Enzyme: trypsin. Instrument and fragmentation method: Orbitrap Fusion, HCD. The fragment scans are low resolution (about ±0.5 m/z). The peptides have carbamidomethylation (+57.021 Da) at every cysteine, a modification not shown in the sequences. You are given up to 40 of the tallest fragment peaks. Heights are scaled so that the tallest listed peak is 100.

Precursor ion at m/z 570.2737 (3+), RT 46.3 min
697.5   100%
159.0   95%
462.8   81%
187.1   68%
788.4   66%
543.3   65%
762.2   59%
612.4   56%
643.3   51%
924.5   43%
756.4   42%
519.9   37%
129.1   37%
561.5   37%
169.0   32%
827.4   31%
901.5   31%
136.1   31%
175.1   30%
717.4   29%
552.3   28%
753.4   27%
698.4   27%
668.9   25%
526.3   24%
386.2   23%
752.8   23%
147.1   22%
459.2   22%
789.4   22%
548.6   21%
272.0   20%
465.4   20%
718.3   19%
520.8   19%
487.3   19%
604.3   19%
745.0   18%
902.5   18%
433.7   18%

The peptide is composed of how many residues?
It has 16 residues.

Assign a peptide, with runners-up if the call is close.
DAEGLGQHLACPGIDR (near certain)

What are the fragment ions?
159.0 [a2], 175.1 [y1], 187.1 [b2], 386.2 [y3-NH3], 465.4 [y13^3], 519.9 [y9^2], 543.3 [b6], 612.4 [y11^2], 668.9 [y12^2], 697.5 [y13^2], 717.4 [y6], 762.2 [y14^2], 788.4 [y7], 789.4 [y7 iso1], 901.5 [y8], 902.5 [y8 iso1]

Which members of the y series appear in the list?
y1, y6, y7, y8, y9, y11, y12, y13 and y14.

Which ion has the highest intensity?
m/z 697.5 is due to y13^2, that is, the last 13 residues (GLGQHLACPGIDR), charge 2+.

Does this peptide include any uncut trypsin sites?
Zero.

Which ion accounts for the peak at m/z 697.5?
That peak, m/z 697.5, is y13^2: the last 13 residues (GLGQHLACPGIDR), charge 2+.